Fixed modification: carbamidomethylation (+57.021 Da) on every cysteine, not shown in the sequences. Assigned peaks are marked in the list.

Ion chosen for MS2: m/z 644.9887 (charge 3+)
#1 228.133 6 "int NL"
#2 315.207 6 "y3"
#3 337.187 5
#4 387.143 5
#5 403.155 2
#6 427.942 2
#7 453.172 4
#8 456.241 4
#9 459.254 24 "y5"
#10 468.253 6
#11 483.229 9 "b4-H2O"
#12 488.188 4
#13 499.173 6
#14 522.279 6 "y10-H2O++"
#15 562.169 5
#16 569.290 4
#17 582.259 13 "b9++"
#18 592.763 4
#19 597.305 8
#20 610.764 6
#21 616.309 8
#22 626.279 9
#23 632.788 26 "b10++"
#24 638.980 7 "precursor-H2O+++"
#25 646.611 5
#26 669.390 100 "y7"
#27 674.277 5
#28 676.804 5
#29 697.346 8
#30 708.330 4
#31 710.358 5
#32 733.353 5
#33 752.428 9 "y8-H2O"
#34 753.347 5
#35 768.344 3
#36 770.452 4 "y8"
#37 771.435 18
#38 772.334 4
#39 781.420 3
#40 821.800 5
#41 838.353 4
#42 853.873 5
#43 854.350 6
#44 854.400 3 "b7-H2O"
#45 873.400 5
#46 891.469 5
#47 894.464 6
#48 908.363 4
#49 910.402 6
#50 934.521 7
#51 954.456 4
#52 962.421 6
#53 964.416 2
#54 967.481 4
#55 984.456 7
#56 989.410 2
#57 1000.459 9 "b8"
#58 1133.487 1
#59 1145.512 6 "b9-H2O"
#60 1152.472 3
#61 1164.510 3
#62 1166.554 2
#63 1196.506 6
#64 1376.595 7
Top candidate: EKENLEEQYTPIGSPAK (probable)
Mods: none
Chemical formula: C84H133N21O31
Precursor error: -1.7 ppm
Share of listed intensity explained: 48%
Bonds covered: 5 of 16
Organism: Mus musculus
Precursor neutral mass: 1931.944 Da
Order not shown by the fragments: E1-Q8, P11-I12, G13-S14, P15-K17

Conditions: Taxon: Mus musculus. Sample conditions: material: sperm from caudal epididymis; time: 8 weeks old; multiplexed genotypes: Tmem232 knockout and wild type. The peptides come from proteins digested with trypsin. Instrument: timsTOF Pro. These are deconvoluted peaks, so an ion of higher charge, the precursor included, can appear at its 1+ m/z.